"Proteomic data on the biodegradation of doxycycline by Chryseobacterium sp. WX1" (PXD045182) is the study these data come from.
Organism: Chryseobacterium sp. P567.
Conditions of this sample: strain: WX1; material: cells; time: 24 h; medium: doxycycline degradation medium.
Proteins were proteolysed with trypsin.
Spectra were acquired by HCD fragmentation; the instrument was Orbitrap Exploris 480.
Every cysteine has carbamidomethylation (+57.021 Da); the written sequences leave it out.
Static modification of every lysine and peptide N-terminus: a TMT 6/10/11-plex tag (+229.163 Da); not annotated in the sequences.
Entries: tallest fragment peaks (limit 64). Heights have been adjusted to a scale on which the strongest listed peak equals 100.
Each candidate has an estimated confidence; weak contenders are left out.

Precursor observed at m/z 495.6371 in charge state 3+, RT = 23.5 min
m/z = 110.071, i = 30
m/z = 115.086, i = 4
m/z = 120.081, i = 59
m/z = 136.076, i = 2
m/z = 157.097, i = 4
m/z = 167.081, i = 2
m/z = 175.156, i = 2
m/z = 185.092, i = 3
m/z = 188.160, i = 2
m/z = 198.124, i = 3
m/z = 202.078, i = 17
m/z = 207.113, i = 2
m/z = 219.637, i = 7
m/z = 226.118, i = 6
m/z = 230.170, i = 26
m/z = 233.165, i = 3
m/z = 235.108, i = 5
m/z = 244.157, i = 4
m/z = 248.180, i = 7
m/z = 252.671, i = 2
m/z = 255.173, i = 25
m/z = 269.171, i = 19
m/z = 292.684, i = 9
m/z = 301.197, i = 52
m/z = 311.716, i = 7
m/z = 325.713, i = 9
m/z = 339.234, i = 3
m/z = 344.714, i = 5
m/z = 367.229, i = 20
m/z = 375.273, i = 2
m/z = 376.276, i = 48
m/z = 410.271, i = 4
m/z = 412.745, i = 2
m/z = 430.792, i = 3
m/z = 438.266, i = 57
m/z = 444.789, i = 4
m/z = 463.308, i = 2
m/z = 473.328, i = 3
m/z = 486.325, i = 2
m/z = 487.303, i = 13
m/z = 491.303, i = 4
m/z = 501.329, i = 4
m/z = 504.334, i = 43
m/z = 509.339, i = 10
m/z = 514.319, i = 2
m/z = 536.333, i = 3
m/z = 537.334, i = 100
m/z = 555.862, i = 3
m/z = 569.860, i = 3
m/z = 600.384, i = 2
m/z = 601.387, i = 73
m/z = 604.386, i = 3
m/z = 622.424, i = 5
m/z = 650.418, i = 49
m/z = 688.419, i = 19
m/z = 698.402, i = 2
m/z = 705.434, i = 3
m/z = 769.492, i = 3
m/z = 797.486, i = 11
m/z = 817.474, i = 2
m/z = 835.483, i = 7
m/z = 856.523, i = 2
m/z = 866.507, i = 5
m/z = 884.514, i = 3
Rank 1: HAVIFSPQK
Probability correct: 99%
Modifications: only the fixed ones
Error: -1.5 ppm
Explained intensity: 87%
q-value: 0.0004
Order not fixed by the main ion series: none
Peak assignments:
imm(H): 110.071
imm(F): 120.081
int SP-28: 157.097
int SP-18: 167.081
int SP: 185.092
int PQ-28: 198.124
int FS-28: 207.113
b2^2+: 219.637
int PQ: 226.118
whole tag: 230.170
int FS: 235.108
y2-17^2+: 244.157
y2^2+: 252.671
b3^2+: 269.171
y3-17^2+: 292.684
y3^2+: 301.197
b4^2+: 325.713
a1: 339.234
y4^2+: 344.714
b1: 367.229
y1: 376.276
a2: 410.271
b2: 438.266
y2-18: 486.325
y2-17: 487.303
y2: 504.334
a3: 509.339
b3: 537.334
y3: 601.387
a4: 622.424
b4: 650.418
y4: 688.419
a5: 769.492
b5: 797.486
y5-18: 817.474
y5: 835.483
a6: 856.523
b6-18: 866.507
b6: 884.514